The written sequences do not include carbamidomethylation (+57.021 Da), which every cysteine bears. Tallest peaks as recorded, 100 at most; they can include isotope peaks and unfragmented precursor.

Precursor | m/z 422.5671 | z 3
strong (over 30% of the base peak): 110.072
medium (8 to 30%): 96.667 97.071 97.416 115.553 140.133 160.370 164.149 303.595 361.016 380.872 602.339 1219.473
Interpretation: QRELHLQWR
Match confidence: low
Measured neutral mass: 1264.679 Da
Assigned peaks:
- 110.07: H immonium
- 602.34: y4+

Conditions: Source species: Nitrososphaera viennensis EN76. Digestion protease: trypsin. The spectra were recorded on Q Exactive Plus. Fragment m/z values are singly charged equivalents where a charge could be assigned, and as recorded otherwise.